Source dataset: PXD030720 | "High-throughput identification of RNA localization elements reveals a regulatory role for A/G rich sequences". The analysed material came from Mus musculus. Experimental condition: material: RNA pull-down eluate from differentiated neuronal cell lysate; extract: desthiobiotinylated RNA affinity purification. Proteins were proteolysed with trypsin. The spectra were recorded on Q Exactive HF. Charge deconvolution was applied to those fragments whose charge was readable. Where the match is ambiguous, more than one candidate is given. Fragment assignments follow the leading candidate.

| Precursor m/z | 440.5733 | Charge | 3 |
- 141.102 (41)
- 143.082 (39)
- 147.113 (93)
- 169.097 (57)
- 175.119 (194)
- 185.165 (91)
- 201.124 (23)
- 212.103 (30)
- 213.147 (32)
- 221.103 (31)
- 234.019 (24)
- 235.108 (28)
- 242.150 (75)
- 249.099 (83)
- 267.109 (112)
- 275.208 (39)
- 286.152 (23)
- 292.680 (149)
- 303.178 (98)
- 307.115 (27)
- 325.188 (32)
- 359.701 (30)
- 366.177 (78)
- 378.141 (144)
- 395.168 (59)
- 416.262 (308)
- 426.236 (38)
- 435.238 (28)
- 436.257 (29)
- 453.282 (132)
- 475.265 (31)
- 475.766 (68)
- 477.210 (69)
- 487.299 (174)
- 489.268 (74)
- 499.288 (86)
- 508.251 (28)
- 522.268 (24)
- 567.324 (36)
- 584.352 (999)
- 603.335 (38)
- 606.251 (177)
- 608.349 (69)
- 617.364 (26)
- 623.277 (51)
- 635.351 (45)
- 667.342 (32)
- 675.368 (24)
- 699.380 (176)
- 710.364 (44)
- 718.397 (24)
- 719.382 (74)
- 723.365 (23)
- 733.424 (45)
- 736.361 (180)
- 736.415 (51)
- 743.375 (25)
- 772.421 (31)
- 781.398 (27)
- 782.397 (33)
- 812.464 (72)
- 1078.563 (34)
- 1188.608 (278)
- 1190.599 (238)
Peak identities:
- 141.102: internal PA-CO
- 169.097: internal PA
- 175.119: y1
- 242.150: b2
- 249.099: internal EH-H2O
- 267.109: internal EH
- 286.152: y2-NH3
- 292.680: y5^2+
- 303.178: y2
- 366.177: internal HLD
- 395.168: internal QEH
- 416.262: y3
- 475.265: y8^2+
- 487.299: y4
- 508.251: b4
- 567.324: y5-NH3
- 584.352: y5
- 699.380: y6
- 736.361: b6
- 812.464: y7
- 1078.563: y9
- 1188.608: y10-H2O
Peptide: LQEHLDPALQR
Probability: 99%
Mods: none | Molecular formula: C57H94N18O18 | Theoretical neutral mass: 1318.6993 Da | Error: -1.0 ppm | Intensity explained: 59% | From protein: Bifunctional polynucleotide phosphatase/kinase (Pnkp, Q9JLV6) | Protein positions: 504-514 | Taxon: Mus musculus | Order not shown by the fragments: L1-Q2